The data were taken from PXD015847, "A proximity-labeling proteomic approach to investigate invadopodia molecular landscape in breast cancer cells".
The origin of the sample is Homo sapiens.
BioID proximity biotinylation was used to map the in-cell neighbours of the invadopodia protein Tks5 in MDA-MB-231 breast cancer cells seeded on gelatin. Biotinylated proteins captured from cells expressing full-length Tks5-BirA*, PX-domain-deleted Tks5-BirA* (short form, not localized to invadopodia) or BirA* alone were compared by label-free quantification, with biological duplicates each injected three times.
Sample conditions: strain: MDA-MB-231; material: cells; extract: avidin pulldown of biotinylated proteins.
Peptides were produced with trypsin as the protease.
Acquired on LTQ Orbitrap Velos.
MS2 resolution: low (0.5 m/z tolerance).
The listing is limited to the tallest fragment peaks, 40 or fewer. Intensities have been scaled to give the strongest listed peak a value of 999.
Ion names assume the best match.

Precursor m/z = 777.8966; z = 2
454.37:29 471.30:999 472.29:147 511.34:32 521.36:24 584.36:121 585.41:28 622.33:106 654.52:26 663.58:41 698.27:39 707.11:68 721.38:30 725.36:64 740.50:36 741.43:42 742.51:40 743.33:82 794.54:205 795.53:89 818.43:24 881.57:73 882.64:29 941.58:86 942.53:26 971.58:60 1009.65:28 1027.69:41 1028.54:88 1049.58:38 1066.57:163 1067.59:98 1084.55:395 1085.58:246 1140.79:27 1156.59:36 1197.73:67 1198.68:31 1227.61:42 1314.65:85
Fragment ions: {"471.30": "y4", "584.36": "y5 +L", "794.54": "y7 +PL", "881.57": "y8 +S", "1140.79": "y10 +SD[+57.0215]", "1197.73": "y11 +G", "663.58": "y12²⁺ +Q", "707.11": "y13²⁺ +S", "971.58": "b10", "1084.55": "b11 +L", "454.37": "y4-NH3", "743.33": "b8-H2O", "1066.57": "b11-H2O", "472.29": "y4 13C", "585.41": "y5 13C", "795.53": "y7 13C", "882.64": "y8 13C", "1085.58": "b11 13C", "1198.68": "y11 13C"}
Proposed peptide: AASQGSD[+57.0215]SPLLPAQR
Estimated confidence: medium
Neutral mass: 1553.779 Da